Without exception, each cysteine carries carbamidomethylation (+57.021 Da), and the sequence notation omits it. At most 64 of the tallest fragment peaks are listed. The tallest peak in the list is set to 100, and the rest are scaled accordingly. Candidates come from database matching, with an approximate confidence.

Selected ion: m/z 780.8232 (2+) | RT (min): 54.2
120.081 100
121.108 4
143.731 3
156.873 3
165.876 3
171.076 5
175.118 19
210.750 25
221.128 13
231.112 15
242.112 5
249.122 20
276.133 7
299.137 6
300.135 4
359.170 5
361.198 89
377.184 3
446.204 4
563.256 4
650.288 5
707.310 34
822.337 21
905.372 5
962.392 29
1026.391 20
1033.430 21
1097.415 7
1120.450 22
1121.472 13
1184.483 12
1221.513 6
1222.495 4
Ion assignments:
m/z 175.118: y_1 +R
m/z 361.198: y_2 +W
m/z 563.256: y_4 +SD
m/z 650.288: y_5 +S
m/z 707.310: y_6 +G
m/z 822.337: y_7 +D
m/z 1026.391: y_9 +GM[+15.9949]
m/z 276.133: b_3 +GAF
m/z 377.184: b_4 +T
m/z 905.372: y_8-CH4SO
m/z 962.392: y_9-CH4SO
m/z 1033.430: y_10-CH4SO
m/z 1221.513: y_12-CH4SO
m/z 359.170: b_4-H2O
m/z 446.204: b_5-H2O
m/z 221.128: FT-CO internal
m/z 231.112: FT-H2O internal
m/z 249.122: FT internal
m/z 120.081: F immonium
Interpretation: GAFTSAGM[+15.9949]DGSSDWR (prob. 0.99)
Error: +0.5 ppm
Order not fixed by the main ion series: G1-F3, S5-A6, G7-M8, S12-D13

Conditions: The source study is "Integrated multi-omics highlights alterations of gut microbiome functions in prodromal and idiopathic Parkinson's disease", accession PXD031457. Fecal proteins reduced (DTT), alkylated (iodoacetamide), SP3 bead clean-up, trypsin digestion, two peptide elution fractions; nanoLC on Acclaim PepMap C18 coupled via TriVersa NanoMate to Q Exactive HF, full MS 350-1550 m/z at 120,000 resolution, label-free. Conditions of this sample: organism: human gut metagenome; material: feces. The peptides come from proteins digested with trypsin. For these measurements the instrument was Q Exactive HF.